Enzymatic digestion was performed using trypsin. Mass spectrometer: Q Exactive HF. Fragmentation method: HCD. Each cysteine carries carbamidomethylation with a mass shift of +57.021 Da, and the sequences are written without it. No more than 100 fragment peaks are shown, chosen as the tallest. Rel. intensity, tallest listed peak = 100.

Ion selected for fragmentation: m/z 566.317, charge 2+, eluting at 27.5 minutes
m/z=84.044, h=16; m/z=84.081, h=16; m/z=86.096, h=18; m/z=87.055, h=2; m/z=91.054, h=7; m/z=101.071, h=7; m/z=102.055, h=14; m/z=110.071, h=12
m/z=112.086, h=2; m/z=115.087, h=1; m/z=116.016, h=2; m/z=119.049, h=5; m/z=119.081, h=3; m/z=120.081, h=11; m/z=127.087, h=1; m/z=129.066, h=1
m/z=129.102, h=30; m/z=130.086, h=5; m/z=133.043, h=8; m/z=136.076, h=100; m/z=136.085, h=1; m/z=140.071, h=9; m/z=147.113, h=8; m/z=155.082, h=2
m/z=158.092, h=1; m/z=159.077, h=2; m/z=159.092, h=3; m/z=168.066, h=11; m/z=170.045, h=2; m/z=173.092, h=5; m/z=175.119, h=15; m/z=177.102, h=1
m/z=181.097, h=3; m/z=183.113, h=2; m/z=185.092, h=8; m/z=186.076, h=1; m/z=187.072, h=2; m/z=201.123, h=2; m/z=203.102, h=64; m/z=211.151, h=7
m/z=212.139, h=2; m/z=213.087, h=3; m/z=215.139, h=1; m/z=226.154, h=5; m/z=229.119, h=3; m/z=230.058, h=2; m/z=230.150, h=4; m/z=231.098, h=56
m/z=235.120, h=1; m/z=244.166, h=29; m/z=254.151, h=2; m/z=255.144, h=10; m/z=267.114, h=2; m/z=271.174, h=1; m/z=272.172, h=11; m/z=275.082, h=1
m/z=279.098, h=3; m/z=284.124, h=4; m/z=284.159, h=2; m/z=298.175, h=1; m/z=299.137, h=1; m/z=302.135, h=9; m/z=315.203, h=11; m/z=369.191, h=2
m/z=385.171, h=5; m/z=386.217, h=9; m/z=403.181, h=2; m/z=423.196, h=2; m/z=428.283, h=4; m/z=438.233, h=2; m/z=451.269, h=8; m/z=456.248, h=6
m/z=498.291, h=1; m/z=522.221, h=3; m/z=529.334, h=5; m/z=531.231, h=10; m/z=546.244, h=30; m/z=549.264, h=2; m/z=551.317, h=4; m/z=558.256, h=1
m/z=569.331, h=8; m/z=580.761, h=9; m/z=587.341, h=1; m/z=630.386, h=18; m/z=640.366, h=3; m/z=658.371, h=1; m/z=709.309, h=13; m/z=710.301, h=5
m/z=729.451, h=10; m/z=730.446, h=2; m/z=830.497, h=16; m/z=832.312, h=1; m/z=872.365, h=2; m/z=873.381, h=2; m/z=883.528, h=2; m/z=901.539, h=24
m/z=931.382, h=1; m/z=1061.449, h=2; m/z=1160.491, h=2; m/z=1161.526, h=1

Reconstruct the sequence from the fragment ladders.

Taking the precursor at m/z 566.317 with its charge of 2+, we get a neutral mass of 1130.619 Da.

y series, read from the C-terminus, starting from water plus a proton (19.018):
y1 147.113: +128.095 = K
y2 244.166: +97.053 = P
y3 315.203: +71.037 = A
y4 428.283: +113.080 = L/I
y5 529.334: +101.051 = T
y6 630.386: +101.052 = T
y7 729.451: +99.065 = V
y8 830.497: +101.046 = T
y9 901.539: +71.042 = A
Beyond the last y ion, up to the whole peptide (MH+): 230.09 = tentatively E + T, order unknown

From a start of one proton (1.007), the b ions read from the N-terminal end:
b2 231.098: +230.091 = tentatively E + T, or M + V, order unknown
b3 302.135: +71.037 = A
b4 403.181: +101.046 = T

From these steps alone: {230.091}ATVTTLAPK. Read L as L or I.

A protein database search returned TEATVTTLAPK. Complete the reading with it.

230.091: TE, 230.090 by calculation
The whole peptide comes to 1130.618 Da, against 1130.619 measured.

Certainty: confident, 99%
Ion assignments: 147.113 is y1, 244.166 is y2, 315.203 is y3, 428.283 is y4, 529.334 is y5, 630.386 is y6, 729.451 is y7, 830.497 is y8, 901.539 is y9, 451.269 is y9^2+, 231.098 is b2, 302.135 is b3, 403.181 is b4, 129.102 is y1-18, 130.086 is y1-17, 226.154 is y2-18, 298.175 is y3-17, 883.528 is y9-18, 213.087 is b2-18, 284.124 is b3-18, 385.171 is b4-18, 203.102 is a2, 84.044 is imm E-18, 84.081 is imm K-17, 86.096 is imm L/I, 102.055 is imm E
Further peaks fit a co-eluting peptide: TKEEYGHSEVVEYYCNPR [z=4] - 175.119 is y1, 230.150 is b2, 272.172 is y2, 386.217 is y3, 546.244 is y4, 709.309 is y5, 1061.449 is b9